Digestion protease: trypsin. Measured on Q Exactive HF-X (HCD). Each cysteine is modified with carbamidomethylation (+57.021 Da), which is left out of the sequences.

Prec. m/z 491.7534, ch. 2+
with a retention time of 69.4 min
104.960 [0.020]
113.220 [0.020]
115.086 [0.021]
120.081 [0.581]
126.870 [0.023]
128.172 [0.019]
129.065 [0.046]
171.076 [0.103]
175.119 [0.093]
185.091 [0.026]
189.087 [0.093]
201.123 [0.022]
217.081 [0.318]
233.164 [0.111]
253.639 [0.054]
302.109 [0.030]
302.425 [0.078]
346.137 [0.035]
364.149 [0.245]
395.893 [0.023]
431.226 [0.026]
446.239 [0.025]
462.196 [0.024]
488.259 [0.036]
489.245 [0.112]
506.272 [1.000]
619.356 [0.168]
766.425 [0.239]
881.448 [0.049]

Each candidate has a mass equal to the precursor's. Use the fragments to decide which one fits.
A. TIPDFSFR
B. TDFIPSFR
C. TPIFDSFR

TDFIPSFR, choice B. Tally of matched b and y ions: 2 for A, 8 for B and 2 for C.

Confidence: near certain, 99%
Interpreted peaks:
120.081	F immonium
175.119	y1
185.091	int PS
189.087	a2
217.081	b2
253.639	y4++
346.137	b3-H2O
364.149	b3
488.259	y4-H2O
489.245	y4-NH3
506.272	y4
619.356	y5
766.425	y6
881.448	y7